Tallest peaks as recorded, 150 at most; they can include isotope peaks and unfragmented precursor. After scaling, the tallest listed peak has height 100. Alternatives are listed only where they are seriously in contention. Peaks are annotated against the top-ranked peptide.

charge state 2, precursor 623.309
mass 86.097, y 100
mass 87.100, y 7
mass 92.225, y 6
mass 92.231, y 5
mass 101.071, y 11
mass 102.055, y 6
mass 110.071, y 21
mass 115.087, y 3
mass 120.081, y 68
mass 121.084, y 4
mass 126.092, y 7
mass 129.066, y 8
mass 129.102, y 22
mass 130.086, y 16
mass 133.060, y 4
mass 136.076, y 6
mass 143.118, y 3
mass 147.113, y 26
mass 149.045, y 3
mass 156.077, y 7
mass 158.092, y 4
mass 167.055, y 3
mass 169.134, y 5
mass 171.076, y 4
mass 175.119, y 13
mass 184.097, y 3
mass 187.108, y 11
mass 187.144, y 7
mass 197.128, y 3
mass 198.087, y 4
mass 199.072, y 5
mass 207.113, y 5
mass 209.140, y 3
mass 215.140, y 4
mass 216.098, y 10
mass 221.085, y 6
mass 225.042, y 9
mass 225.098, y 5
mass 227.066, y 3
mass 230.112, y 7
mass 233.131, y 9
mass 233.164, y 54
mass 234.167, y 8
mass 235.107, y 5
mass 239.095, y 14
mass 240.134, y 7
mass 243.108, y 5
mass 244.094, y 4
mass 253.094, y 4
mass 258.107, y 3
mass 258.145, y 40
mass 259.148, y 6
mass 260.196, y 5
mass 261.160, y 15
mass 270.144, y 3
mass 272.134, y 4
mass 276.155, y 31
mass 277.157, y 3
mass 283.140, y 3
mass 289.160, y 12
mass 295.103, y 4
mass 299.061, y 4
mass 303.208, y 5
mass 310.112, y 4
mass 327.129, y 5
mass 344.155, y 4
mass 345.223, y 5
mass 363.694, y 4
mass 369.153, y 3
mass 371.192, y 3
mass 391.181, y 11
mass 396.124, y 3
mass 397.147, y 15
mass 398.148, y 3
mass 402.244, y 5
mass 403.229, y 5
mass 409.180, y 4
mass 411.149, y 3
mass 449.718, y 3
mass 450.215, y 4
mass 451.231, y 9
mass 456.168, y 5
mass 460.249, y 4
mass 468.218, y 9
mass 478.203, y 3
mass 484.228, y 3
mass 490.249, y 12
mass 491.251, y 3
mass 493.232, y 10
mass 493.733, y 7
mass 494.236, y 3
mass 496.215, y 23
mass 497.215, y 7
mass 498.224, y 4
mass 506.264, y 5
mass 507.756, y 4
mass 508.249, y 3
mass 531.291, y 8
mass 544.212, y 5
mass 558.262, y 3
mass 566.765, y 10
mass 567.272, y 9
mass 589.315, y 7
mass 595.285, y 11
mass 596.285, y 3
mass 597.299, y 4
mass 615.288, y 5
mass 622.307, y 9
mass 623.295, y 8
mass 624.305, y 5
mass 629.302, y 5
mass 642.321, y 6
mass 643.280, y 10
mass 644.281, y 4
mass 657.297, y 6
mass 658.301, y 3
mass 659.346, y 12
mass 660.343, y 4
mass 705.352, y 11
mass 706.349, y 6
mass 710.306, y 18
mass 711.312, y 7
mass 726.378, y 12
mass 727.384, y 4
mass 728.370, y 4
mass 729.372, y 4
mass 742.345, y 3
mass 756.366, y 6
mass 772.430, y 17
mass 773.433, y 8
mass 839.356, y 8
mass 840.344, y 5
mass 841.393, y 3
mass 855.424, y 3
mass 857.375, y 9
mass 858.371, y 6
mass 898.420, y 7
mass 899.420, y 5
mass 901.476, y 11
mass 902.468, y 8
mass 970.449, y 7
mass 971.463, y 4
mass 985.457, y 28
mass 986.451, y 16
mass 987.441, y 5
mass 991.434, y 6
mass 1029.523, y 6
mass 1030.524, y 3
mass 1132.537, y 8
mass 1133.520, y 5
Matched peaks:
86.10	L/I immonium
120.08	F immonium
233.16	a2
258.15	y2-H2O
276.16	y2
985.46	y9
147.11	y1
129.10	y1-H2O
110.07	H immonium
130.09	y1-NH3
261.16	b2
397.15	int. SGDH
490.25	y4
726.38	y6
391.18	y3
566.77	y10^2+
493.23	y9^2+
567.27	y10^2+ isotope
451.23	int. DHVV
1132.54	y10
234.17	a2 isotope
898.42	y8
589.32	y5
493.73	y9^2+ isotope
87.10	L/I immonium isotope
259.15	y2-H2O isotope
102.06	E immonium
657.30	b6
756.37	b7
899.42	y8 isotope
207.11	int. FS-CO
225.10	int. DH-CO
629.30	a6
235.11	int. FS
310.11	int. GDH
253.09	int. DH
121.08	F immonium isotope
727.38	y6 isotope
728.37	a7
409.18	int. GDHV
363.69	y6^2+
491.25	y4 isotope
658.30	b6 isotope
398.15	int. SGDH isotope
277.16	y2 isotope
494.24	y9^2+ 2nd isotope
484.23	y9-H2O^2+
449.72	y8^2+
Putative IDs:
- IFSGDHVVDEK | 0.99
Chemical formula: C55H84N14O19
Share of listed intensity explained: 51%
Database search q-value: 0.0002
Residues the ladder does not order: G4-D5

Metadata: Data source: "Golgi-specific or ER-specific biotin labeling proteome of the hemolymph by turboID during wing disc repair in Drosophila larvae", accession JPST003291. This sample is of Drosophila melanogaster origin. The sample: material: larval hemolymph; genotype: fat body Mgat2-V5-TurboID (Golgi-targeted); treatment: wing disc ablation. Proteins were subjected to digestion with trypsin. Tandem mass spectra were obtained on Q Exactive by means of HCD fragmentation.